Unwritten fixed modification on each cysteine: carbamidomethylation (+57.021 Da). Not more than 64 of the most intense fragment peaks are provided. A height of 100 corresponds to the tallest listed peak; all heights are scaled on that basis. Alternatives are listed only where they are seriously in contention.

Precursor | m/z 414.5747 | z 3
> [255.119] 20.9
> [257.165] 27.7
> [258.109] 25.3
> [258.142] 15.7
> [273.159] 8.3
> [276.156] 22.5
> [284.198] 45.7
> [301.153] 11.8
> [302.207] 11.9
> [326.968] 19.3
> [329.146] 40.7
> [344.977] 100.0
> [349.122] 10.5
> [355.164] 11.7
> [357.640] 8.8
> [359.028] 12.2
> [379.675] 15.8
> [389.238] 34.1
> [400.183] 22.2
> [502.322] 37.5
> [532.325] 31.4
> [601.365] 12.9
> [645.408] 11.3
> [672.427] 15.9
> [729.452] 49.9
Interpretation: ADAAALGGLILEK, confident
Elemental formula: C55H96N14O18
Monoisotopic mass: 1240.7027 Da
Precursor mass error: -0.3 ppm
Explained intensity: 51%
Bond coverage: 8 of 12
Source protein: DUF1611 domain-containing protein (MXAN_5109, Q1D260)
Organism: Myxococcus xanthus
Order not shown by the fragments: A1-A3, G8-L9, E12-K13
Matched peaks: b_3 258.109 | y_2-H2O 258.142 | y_2 276.156 | int(GLI) 284.198 | a_4 301.153 | b_4 329.146 | y_3 389.238 | b_5 400.183 | y_4 502.322 | y_6 672.427 | y_7 729.452

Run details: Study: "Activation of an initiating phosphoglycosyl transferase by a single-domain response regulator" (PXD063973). The material is from Myxococcus xanthus DK 1622. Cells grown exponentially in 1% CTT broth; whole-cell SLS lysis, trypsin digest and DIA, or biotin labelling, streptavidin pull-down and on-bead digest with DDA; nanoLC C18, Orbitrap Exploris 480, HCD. The enzyme used for digestion was trypsin. MS/MS on Orbitrap Exploris 480, fragmentation by HCD.